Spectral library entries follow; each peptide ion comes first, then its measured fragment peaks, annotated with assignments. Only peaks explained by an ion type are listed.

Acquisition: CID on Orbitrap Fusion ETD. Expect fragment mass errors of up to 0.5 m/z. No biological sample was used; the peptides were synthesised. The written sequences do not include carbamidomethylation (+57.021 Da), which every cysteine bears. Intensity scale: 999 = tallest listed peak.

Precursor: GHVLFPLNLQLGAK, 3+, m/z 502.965
275.17 (110) (y3+)
326.28 (962) (b6++)
371.18 (149) (y4-NH3+)
372.27 (363) (y7++)
382.85 (978) (b7++)
388.21 (193) (y4+)
439.82 (382) (b8++)
477.30 (182) (y9++)
483.96 (351) (y13+++)
496.35 (421) (b9++)
516.32 (271) (y5+)
554.30 (389) (b5+)
560.41 (163) (b10++)
617.03 (167) (b11++)
629.40 (303) (y6+)
645.41 (117) (b12++)
651.33 (104) (b6+)
680.92 (154) (b13++)
743.42 (999) (y7+)
744.44 (240) (y7+ 13C)
764.38 (186) (b7+)
Assignment confidence: 99%

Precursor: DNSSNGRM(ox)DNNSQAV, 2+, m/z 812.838
698.42 (131) (y13++)
718.93 (434) (b13++)
730.40 (71) (y7-NH3+)
754.48 (999) (b14++)
804.04 (785) (p-H2O++)
993.38 (94) (b9+)
1107.46 (195) (y10+)
1221.46 (255) (b11+ or y11+)
1308.53 (138) (y12+ or b12+)
Assignment confidence: 99%

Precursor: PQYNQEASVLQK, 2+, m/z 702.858
226.09 (89) (b2+)
574.30 (125) (y5+)
613.28 (111) (b5-H2O+)
631.36 (141) (b5+)
645.45 (206) (y6+)
693.63 (999) (p-H2O++)
743.34 (87) (b6-NH3+)
774.36 (138) (y7+)
902.42 (84) (y8+)
1016.56 (152) (y9+)
1179.60 (287) (y10+)
Assignment confidence: 99%

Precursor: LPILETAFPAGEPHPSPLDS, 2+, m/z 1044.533
738.43 (181) (b7+)
849.43 (304) (y8+)
850.52 (131) (y8+ 13C)
867.50 (252) (b8-H2O+)
885.48 (321) (b8+)
939.54 (159) (y18++)
978.54 (187) (y9+)
982.52 (140) (b9+)
1203.51 (999) (y12+)
1204.47 (305) (y12+ 13C)
1239.59 (148) (b12+)
1350.62 (485) (y13+)
1351.63 (165) (y13+ 13C)
1421.62 (191) (y14+)
1473.74 (120) (b14+)
1522.70 (185) (y15+)
Assignment confidence: 99%

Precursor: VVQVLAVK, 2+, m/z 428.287
147.03 (24) (y1+)
171.07 (214) (a2+)
199.12 (281) (b2+)
246.21 (39) (y2+)
317.22 (80) (y3+)
327.21 (123) (b3+)
329.22 (103) (y6++)
529.34 (183) (y5+)
530.27 (21) (y5+ 13C)
539.36 (53) (b5+)
540.41 (21) (b5+ 13C)
610.38 (42) (b6+)
640.38 (22) (y6-NH3+)
657.45 (999) (y6+)
658.42 (247) (y6+ 13C)
709.42 (65) (b7+)
756.52 (30) (y7+)
Assignment confidence: 99%

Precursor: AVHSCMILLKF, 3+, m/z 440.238
166.09 (56) (y1+)
294.15 (73) (y2+)
317.28 (99) (y5++)
343.62 (154) (b6++)
395.26 (107) (b4+)
400.33 (733) (b7++)
407.24 (372) (y3+)
408.22 (126) (y3+ 13C)
456.82 (245) (b8++)
506.32 (99) (y8++)
513.46 (66) (b9++)
520.34 (999) (y4+)
521.35 (224) (y4+ 13C)
577.41 (93) (b10++)
633.43 (182) (y5+)
634.40 (62) (y5+ 13C)
686.27 (300) (b6+)
687.30 (80) (b6+ 13C)
799.33 (136) (b7+)
Assignment confidence: 99%